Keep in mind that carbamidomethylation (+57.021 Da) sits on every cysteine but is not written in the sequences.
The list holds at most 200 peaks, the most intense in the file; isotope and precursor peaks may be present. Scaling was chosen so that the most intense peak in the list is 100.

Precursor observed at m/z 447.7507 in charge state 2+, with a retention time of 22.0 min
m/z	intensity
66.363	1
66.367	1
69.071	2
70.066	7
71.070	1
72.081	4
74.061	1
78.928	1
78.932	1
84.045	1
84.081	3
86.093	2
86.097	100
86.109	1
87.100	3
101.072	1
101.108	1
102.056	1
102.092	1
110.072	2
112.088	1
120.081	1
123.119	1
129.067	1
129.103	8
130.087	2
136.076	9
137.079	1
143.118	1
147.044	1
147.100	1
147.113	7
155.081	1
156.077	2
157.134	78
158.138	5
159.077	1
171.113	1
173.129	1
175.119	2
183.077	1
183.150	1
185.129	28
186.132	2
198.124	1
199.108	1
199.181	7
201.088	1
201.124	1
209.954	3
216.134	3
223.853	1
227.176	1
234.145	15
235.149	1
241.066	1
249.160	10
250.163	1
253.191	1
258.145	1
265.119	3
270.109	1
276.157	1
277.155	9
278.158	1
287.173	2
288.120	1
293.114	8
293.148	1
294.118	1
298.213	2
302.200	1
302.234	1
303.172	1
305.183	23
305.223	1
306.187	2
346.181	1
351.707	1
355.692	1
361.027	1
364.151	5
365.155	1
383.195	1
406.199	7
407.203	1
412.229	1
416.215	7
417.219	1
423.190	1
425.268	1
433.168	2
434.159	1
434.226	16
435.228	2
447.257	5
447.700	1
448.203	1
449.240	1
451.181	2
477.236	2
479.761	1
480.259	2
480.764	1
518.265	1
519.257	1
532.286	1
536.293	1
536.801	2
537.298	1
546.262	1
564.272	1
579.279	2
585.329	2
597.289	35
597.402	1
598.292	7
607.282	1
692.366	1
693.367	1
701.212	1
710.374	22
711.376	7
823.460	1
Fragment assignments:
147.113	y1 +K
234.145	y2 +S
305.183	y3 +A
434.226	y4 +E
597.289	y5 +Y
710.374	y6 +I
355.692	y6 2+
823.460	y7 +L
412.229	y7 2+
185.129	b2 +AL
298.213	b3 +I
129.103	y1-H2O
130.087	y1-NH3
216.134	y2-H2O
287.173	y3-H2O
416.215	y4-H2O
579.279	y5-H2O
692.366	y6-H2O
157.134	a2
159.077	internal AS
183.077	internal EA-H2O
199.181	internal LI-CO
201.088	internal EA
227.176	internal LI
249.160	internal IY-CO
265.119	internal YE-CO
270.109	internal EAS-H2O
277.155	internal IY
288.120	internal EAS
293.114	internal YE
364.151	internal YEA
406.199	internal IYE
451.181	internal YEAS
477.236	internal IYEA
84.045	imm(E-H2O)
84.081	imm(K-NH3)
86.097	imm(L/I)
101.108	imm(K)
102.056	imm(E)
136.076	imm(Y)
87.100	imm(L/I) iso1
137.079	imm(Y) iso1
158.138	a2 iso1
186.132	b2 iso1
235.149	y2 iso1
250.163	internal IY-CO iso1
278.158	internal IY iso1
294.118	internal YE iso1
306.187	y3 iso1
365.155	internal YEA iso1
407.203	internal IYE iso1
417.219	y4-H2O iso1
435.228	y4 iso1
598.292	y5 iso1
693.367	y6-H2O iso1
711.376	y6 iso1
ID: ALIYEASK
Estimated probability: 0.99
Modifications: none
Formula: C41H67N9O13
Monoisotopic mass: 893.4858 Da
Precursor error: +1.1 ppm
Intensity explained: 87%
Observed mass: 893.487 Da
Order not shown by the fragments: none

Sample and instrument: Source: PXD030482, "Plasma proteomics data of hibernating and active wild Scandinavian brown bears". Taxonomy: Ursus arctos arctos. Experimental condition: material: blood plasma (EDTA); extract: 50K MWCO filter permeate. Protease: trypsin. Fragmentation was carried out by HCD, with Q Exactive HF as the instrument.